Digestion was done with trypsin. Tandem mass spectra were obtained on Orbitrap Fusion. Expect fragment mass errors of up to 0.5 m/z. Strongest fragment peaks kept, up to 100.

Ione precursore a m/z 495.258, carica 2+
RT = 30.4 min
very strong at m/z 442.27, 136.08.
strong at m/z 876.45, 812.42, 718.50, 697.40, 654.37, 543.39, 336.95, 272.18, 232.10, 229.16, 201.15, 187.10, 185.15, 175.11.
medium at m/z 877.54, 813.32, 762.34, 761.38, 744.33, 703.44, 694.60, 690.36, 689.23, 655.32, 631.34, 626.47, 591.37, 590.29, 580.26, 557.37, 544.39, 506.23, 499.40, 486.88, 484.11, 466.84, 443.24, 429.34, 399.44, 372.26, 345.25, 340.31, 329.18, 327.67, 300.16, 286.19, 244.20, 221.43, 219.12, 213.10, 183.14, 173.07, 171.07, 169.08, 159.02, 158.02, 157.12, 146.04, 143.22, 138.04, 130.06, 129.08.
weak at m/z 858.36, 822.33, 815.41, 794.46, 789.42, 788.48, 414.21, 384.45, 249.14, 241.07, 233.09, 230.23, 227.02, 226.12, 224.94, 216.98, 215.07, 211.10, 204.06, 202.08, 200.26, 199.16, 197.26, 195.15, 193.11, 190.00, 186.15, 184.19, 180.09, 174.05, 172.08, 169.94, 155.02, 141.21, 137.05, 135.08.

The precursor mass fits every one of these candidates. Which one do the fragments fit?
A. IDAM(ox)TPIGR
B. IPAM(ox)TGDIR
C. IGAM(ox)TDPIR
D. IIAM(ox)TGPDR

A (IDAM(ox)TPIGR). Totals of matched b and y ions: 13 for A, 6 for B, 4 for C and 4 for D.

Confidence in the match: 99%
Matched peaks: 442.27: y(4) | 229.16: b(2) | 876.45: y(8) | 543.39: y(5) | 232.10: y(2) | 201.15: a(2) | 175.11: y(1) | 272.18: a(3) | 761.38: y(7) | 690.36: y(6) | 300.16: b(3) | 157.12: y(1)-H2O | 877.54: y(8) M+1 | 544.39: y(5) M+1 | 443.24: y(4) M+1 | 345.25: y(3) | 744.33: y(7)-NH3 | 762.34: y(7) M+1 | 215.07: y(2)-NH3 | 815.41: b(8) | 211.10: b(2)-H2O | 858.36: y(8)-H2O